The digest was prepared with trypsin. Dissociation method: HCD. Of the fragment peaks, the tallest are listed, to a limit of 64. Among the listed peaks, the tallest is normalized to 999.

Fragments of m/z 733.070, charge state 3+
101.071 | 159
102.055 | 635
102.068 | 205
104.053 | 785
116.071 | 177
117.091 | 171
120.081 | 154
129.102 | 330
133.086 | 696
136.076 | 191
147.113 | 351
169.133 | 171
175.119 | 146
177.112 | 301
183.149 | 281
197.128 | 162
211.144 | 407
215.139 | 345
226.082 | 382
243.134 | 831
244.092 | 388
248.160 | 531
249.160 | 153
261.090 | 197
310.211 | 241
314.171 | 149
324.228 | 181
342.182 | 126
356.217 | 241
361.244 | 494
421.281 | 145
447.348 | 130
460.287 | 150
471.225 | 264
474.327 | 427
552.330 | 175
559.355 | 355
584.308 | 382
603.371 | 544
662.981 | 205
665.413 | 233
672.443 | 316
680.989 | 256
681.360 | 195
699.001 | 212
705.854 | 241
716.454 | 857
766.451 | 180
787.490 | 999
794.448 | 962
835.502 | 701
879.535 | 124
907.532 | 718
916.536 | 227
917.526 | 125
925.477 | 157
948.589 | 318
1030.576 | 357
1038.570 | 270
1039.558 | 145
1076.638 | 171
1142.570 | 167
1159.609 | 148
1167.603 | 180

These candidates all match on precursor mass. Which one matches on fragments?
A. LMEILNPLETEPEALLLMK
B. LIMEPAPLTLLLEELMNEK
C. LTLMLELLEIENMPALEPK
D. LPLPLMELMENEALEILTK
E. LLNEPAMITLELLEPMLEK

Answer: D
Number of matched b and y ions: 1 for A, 2 for B, 2 for C, 16 for D and 1 for E.

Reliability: firm, 99%
What each peak is:
- 102.06: Imm-E
- 104.05: Imm-M
- 116.07: y(2)-NH3(2+)
- 129.10: y(1)-H2O
- 147.11: y(1)
- 183.15: a(2)
- 197.13: int(LT-H2O)
- 211.14: b(2)
- 215.14: int(LT)
- 226.08: int(EN-H2O)
- 244.09: int(EN)
- 248.16: y(2)
- 261.09: int(ME)
- 314.17: int(EAL)
- 324.23: b(3)
- 342.18: int(PLM)
- 361.24: y(3)
- 421.28: b(4)
- 471.23: int(PLME)
- 474.33: y(4)
- 584.31: int(PLMEL)
- 603.37: y(5)
- 681.36: int(PLPLME)
- 716.45: y(6)
- 766.45: a(7)
- 787.49: y(7)
- 794.45: b(7)
- 879.54: a(8)
- 907.53: b(8)
- 916.54: y(8)
- 1030.58: y(9)
- 1038.57: b(9)
- 1159.61: y(10)
Probably mixed in: IELPVLSVAAQQIYIVLTAR/3 at m/z 733.10, with y(1) 175.12, b(2) 243.13, b(3) 356.22, y(4) 460.29, y(5) 559.36, y(6) 672.44, y(7) 835.50, y(8) 948.59, y(9) 1076.64